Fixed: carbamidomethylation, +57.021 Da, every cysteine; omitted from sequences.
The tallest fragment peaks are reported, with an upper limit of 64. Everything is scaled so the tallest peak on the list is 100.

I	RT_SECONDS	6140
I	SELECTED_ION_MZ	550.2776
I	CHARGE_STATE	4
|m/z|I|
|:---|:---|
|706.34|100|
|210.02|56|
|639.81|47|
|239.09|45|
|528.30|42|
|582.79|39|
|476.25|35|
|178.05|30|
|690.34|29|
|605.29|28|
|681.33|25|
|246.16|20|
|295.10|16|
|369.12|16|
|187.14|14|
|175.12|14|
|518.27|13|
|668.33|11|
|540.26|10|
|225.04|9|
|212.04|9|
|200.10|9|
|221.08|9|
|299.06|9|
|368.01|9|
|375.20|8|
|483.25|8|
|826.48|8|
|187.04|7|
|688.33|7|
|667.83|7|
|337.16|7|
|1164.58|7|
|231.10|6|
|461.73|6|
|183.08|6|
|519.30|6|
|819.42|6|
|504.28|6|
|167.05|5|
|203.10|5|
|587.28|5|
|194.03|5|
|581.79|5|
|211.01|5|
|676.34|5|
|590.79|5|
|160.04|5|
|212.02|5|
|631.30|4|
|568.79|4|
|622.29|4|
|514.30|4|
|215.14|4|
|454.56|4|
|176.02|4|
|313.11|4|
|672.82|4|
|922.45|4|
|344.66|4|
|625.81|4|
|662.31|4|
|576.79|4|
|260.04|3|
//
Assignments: 175.12 (y1); 246.16 (y2); 375.20 (y3); 476.25 (y4); 605.29 (y5); 706.34 (y6); 819.42 (y7); 200.10 (b2); 337.16 (b3); 922.45 (b8); 461.73 (b8²⁺); 518.27 (b9²⁺); 1164.58 (b10); 582.79 (b10²⁺); 639.81 (b11²⁺); 690.34 (b12²⁺); 587.28 (y5-H2O); 688.33 (y6-H2O); 344.66 (y6-H2O²⁺); 183.08 (b2-NH3); 631.30 (b11-NH3²⁺); 681.33 (b12-H2O²⁺); 187.14 (internal TL-CO); 203.10 (internal TE-CO); 215.14 (internal TL); 231.10 (internal TE)
Likeliest peptide: AQHNLRDSLENTLTETEAR
Probability: 99%
Molecular formula: C89H148N30O35 | Theoretical neutral mass: 2197.0723 Da | Precursor error: +4.1 ppm | Explained intensity: 53% | Bonds covered: 13 of 18 | Neutral mass: 2197.081 Da | Cleavage: one end was not made by the enzyme | Stretches of unproven order: A1-Q2, N4-S8

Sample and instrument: The study covers Homo sapiens and Mus musculus. Proteolytic enzyme: trypsin. The mass spectrometer used for acquisition was Q Exactive.